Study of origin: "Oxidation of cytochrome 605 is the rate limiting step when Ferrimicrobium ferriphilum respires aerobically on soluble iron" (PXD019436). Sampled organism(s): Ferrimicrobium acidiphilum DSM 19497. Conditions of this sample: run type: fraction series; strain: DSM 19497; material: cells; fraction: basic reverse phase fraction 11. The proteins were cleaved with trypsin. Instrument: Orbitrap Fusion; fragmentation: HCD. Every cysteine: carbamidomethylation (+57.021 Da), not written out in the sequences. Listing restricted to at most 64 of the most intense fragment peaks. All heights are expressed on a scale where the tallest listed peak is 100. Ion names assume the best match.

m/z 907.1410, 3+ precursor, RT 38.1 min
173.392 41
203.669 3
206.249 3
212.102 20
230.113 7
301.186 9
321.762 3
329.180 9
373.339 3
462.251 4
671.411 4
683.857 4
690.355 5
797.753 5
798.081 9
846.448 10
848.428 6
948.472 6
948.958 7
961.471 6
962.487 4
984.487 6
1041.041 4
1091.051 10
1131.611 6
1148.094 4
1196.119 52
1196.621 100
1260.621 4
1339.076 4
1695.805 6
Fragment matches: 462.251: y4; 690.355: y6; 846.448: y8; 961.471: y9; 1260.621: y12; 948.472: y18++; 1091.051: y21++; 1196.119: y23++; 230.113: b3; 329.180: b4; 212.102: b3-H2O; 301.186: a4; 1196.621: y23++ M+1
Ranking: {"GTAVPITLASNPSHLEAVDGVVEGMVR": "probable, 90%"}
Precursor mass error: +0.0 ppm; Share of listed intensity explained: 67%; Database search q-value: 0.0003; Cleavage: one end was not made by the enzyme